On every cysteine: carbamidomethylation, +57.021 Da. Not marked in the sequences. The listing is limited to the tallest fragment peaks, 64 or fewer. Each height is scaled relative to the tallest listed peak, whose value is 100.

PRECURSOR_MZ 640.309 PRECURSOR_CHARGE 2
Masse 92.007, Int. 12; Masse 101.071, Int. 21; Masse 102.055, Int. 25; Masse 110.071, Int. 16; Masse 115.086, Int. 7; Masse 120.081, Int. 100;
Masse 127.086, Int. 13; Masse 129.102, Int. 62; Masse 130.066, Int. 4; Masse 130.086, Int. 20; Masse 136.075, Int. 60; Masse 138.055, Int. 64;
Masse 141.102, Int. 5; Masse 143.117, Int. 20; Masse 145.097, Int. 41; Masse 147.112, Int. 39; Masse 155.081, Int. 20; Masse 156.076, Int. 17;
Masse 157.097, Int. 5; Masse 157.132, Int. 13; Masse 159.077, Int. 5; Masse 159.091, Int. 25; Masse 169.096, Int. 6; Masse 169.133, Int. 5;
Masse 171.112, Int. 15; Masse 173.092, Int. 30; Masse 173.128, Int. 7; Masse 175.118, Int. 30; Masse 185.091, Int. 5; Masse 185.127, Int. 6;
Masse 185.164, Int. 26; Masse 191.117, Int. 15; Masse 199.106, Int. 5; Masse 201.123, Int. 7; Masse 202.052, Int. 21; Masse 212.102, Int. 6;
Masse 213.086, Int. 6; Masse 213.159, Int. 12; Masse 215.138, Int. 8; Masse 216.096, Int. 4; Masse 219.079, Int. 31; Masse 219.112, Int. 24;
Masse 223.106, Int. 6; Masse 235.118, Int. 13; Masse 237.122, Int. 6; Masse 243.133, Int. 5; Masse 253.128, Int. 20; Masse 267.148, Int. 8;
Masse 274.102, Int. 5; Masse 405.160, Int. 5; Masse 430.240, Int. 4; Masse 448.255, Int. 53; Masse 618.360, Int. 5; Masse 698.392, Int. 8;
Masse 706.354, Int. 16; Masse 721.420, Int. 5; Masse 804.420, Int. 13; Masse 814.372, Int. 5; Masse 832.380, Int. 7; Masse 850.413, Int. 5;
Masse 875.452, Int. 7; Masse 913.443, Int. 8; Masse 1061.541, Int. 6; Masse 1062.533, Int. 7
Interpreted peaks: Imm-F 120.081 | y1-H2O 129.102 | y1-NH3 130.086 | y1 147.112 | b2-CH4SO 155.081 | Imm-W 159.091 | b2 219.079 | b3 405.160 | y4 448.255 | y6 618.360 | y8 804.420 | b8 832.380 | y9 875.452 | y10 1061.541
Peptide call: AM(ox)WAADGLPGFK
Posterior probability: 99%
Competing matches: none
Mods: oxidation on M2
Chemical formula: C59H86N14O16S
Calculated monoisotopic mass: 1278.6067 Da
Share of listed intensity explained: 36%
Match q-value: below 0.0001
Measured neutral mass: 1278.603 Da

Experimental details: The origin of the sample is Phaeocystis antarctica. Cleaved with trypsin. MS/MS acquired on Q Exactive.